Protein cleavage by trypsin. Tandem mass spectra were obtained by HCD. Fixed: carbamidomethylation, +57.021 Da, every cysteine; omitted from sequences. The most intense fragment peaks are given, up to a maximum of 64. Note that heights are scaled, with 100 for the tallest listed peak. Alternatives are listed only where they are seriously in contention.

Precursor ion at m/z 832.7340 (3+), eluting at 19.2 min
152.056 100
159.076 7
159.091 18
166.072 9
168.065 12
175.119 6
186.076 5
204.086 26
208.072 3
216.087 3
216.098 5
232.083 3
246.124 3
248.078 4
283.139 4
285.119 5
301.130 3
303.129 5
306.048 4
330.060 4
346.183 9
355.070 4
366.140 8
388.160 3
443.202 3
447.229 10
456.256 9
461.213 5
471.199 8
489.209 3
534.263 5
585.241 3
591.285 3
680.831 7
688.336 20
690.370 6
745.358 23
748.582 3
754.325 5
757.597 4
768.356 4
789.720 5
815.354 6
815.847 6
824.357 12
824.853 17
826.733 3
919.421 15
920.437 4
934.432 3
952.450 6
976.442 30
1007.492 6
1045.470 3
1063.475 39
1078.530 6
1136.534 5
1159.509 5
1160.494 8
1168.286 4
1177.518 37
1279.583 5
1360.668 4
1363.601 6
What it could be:
1) EPRPNSSPSPSPGQASETPHPRPS: 90%
Modifications: none
Elemental formula: C104H162N34O38
Calculated monoisotopic mass: 2495.1789 Da
Precursor mass error: +0.5 ppm
Explained intensity: 14%
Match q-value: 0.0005
Measured neutral mass: 2495.180 Da
Order not fixed by the main ion series: P2-S9, P10-S11, P12-Q14, S16-T18, P19-H20, P21-S24
Explained peaks:
y4 456.256
y6 690.370
y9 1007.492
y10 1078.530
y13 1360.668
y13++ 680.831
y23+++ 789.720
b9 952.450
b11 1136.534
b15++ 745.358
b9-H2O 934.432
parent-H2O+++ 826.733